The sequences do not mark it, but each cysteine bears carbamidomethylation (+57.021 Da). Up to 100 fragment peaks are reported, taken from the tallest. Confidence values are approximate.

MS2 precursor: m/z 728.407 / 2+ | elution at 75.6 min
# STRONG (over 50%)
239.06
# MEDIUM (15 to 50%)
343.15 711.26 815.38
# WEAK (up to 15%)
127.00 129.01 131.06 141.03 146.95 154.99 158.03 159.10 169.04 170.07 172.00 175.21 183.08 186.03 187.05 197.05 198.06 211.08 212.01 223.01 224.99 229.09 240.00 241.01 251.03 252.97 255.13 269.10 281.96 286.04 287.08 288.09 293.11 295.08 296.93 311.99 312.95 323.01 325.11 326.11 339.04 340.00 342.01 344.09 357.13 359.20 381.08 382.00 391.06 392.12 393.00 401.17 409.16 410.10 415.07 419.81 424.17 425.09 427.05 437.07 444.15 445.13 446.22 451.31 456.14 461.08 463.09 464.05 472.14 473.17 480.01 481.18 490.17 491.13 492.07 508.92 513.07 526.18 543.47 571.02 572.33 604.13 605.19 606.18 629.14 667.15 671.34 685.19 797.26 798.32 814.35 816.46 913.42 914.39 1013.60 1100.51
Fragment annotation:
y1-H2O	129.01
y1	146.95
b2-NH3	154.99
b2	172.00
y2-NH3	229.09
b3-NH3	269.10
b3	286.04
y3-H2O	325.11
b4-H2O	339.04
b4-NH3	340.00
y3	343.15
b4	357.13
b5-NH3	427.05
b5	444.15
y4-NH3	473.17
y4	490.17
b6-NH3	526.18
a8	711.26
y7	814.35
y8	913.42
Interpretation: GNNASVVPINFPVK
Probability: 99%
Modified residues: none | Elemental formula: C66H106N18O19 | Theoretical neutral mass: 1454.7882 Da | Bond coverage: 9 of 13 | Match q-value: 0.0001 | Protein match: Putative baseplate component (ORF73, F1D195) | Location: 102-115 | Residues whose order the peaks leave open: G1-N2, P8-N10, P12-V13

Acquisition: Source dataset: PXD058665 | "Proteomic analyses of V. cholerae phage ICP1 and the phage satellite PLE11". Species listed for the study: Vibrio cholerae O1 biovar El Tor str. N16961 and Vibrio phage ICP1_2006_E. Sample conditions: strain: ICP1_2006_Dha_E deltaCRISPR deltacas2-3; material: purified ICP1 virions; genotype: PLE-negative host; treatment: infection with ICP1_2006_Dha_E deltaCRISPR deltacas2-3 at MOI 2.5. Protease: trypsin. MS2 spectra: HCD, acquired on Orbitrap Fusion Lumos. Low-resolution MS/MS; allow 0.5 m/z on fragment masses.